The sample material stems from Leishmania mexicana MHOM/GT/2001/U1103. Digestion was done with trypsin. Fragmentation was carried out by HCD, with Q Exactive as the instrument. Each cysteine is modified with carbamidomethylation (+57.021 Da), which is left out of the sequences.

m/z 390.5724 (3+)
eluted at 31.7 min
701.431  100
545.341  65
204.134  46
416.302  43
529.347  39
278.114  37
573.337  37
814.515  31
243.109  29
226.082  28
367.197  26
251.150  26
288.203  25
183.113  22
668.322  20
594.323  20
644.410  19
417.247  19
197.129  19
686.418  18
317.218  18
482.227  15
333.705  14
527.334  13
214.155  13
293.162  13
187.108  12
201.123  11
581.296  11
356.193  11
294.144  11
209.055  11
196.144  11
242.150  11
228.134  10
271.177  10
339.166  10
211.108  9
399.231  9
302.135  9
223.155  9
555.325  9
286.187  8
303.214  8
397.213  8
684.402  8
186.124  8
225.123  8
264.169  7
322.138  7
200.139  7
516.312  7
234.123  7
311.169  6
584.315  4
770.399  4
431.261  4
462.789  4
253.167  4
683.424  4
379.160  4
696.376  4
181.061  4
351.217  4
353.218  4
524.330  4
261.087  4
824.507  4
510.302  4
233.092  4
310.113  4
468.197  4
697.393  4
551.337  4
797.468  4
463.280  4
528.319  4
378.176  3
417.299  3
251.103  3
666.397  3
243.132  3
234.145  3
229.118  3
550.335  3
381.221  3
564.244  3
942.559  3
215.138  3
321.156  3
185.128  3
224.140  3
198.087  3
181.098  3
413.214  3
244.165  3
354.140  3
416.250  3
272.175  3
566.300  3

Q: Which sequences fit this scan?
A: LNQLGVEIRK, 0.99

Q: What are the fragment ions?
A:
  303.214 y2
  416.302 y3
  545.341 y4
  644.410 y5
  701.431 y6
  351.217 y6^2+
  814.515 y7
  272.175 y7^3+
  228.134 b2
  356.193 b3
  286.187 y2-NH3
  527.334 y4-H2O
  528.319 y4-NH3
  264.169 y4-H2O^2+
  683.424 y6-H2O
  684.402 y6-NH3
  462.789 y8-H2O^2+
  463.280 y8-NH3^2+
  211.108 b2-NH3
  339.166 b3-NH3
  200.139 a2
  413.214 internal NQLG